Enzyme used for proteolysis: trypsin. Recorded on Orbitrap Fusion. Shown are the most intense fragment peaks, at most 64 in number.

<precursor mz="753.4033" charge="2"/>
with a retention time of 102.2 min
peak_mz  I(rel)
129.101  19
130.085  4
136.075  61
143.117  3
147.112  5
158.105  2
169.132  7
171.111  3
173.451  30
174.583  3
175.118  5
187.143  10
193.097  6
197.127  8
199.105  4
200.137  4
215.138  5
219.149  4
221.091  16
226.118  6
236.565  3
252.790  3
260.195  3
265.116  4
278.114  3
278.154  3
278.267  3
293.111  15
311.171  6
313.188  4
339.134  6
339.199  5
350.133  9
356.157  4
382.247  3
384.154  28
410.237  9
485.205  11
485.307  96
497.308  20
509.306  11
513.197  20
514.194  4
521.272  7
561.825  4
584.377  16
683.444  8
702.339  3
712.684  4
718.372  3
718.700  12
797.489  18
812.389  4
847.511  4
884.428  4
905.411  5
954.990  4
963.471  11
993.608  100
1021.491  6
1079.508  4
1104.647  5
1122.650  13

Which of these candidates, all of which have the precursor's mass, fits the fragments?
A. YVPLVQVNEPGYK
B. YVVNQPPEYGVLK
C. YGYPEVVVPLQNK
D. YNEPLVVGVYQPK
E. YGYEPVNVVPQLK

Choose E, YGYEPVNVVPQLK. Matched fragment ions of the b and y series: 1 for A, 2 for B, 6 for C, 2 for D and 14 for E.

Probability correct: 0.99
Fragment ions:
| m/z | ion |
|---|---|
| 129.101 | y(1)-H2O |
| 130.085 | y(1)-NH3 |
| 136.075 | Imm-Y |
| 147.112 | y(1) |
| 169.132 | internal-PV-CO |
| 193.097 | a(2) |
| 197.127 | internal-PV |
| 221.091 | b(2) |
| 226.118 | internal-PQ |
| 260.195 | y(2) |
| 265.116 | internal-YE-CO |
| 293.111 | internal-YE |
| 311.171 | internal-PVN |
| 313.188 | internal-VNV |
| 339.199 | internal-PQL |
| 350.133 | internal-GYE |
| 356.157 | a(3) |
| 384.154 | b(3) |
| 410.237 | internal-PVNV |
| 485.205 | a(4) |
| 485.307 | y(4) |
| 497.308 | y(9)++ |
| 509.306 | internal-PVNVV |
| 513.197 | b(4) |
| 561.825 | y(10)++ |
| 584.377 | y(5) |
| 683.444 | y(6) |
| 797.489 | y(7) |
| 905.411 | b(8)-NH3 |
| 993.608 | y(9) |
| 1021.491 | b(9) |
| 1104.647 | y(10)-H2O |
| 1122.650 | y(10) |